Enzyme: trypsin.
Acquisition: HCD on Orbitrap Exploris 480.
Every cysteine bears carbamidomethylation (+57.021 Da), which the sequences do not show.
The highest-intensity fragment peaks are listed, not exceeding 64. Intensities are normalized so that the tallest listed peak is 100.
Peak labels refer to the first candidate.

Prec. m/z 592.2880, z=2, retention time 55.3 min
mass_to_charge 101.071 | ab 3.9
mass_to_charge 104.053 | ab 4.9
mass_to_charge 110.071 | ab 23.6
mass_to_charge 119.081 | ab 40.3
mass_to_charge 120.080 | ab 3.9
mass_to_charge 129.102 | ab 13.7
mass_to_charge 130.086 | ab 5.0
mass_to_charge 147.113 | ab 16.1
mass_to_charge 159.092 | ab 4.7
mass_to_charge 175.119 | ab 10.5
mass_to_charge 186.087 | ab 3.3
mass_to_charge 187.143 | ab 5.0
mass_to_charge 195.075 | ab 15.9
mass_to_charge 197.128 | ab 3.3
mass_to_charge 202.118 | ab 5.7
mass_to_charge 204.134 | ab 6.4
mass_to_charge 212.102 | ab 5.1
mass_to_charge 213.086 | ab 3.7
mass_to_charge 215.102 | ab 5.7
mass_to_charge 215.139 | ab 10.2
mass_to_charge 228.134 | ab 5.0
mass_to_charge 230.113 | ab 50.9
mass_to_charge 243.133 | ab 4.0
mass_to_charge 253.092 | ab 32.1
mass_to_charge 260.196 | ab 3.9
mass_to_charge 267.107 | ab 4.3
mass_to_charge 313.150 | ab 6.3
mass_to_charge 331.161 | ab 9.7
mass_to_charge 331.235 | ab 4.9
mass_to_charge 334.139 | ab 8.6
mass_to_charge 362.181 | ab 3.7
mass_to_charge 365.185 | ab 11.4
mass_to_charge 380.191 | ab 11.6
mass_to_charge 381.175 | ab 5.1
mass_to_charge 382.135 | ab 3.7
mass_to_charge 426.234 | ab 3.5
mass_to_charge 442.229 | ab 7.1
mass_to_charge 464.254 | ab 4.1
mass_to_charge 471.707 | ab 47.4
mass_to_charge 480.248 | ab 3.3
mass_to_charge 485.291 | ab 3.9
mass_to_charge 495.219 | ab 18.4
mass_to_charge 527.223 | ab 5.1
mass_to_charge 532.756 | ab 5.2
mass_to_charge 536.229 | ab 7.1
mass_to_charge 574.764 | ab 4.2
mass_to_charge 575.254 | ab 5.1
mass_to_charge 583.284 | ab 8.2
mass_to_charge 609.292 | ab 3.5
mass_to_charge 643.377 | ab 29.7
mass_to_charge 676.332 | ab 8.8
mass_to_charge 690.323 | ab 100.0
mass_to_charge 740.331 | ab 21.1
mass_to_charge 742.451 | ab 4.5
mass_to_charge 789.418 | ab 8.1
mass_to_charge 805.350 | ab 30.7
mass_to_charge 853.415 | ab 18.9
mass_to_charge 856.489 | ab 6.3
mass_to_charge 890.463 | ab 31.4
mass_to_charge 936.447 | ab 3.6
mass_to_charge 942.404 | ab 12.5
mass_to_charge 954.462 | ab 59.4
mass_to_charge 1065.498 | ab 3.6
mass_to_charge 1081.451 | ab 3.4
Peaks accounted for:
* 101.07 = imm. Q
* 104.05 = imm. M
* 129.10 = y1-H2O
* 130.09 = y1-NH3
* 147.11 = y1
* 202.12 = a2
* 212.10 = b2-H2O
* 213.09 = b2-NH3
* 230.11 = b2
* 313.15 = b3-H2O
* 331.16 = b3
* 381.18 = y3
* 426.23 = b4-H2O
* 480.25 = y4
* 532.76 = y9-H2O++
* 583.28 = precursor-H2O++
* 609.29 = y5
* 676.33 = y6-CH4SO
* 740.33 = y6
* 789.42 = y7-CH4SO
* 853.42 = y7
* 890.46 = y8-CH4SO
* 936.45 = y8-H2O
* 954.46 = y8
* 1065.50 = y9-NH3
Match: TQTLMEVSM(+15.99)K
Certainty: 65%
Other possibilities: TQTLM(+15.99)EVSMK 30%
Positional isomers that this scan does not fully resolve.
Neutral mass: 1182.561 Da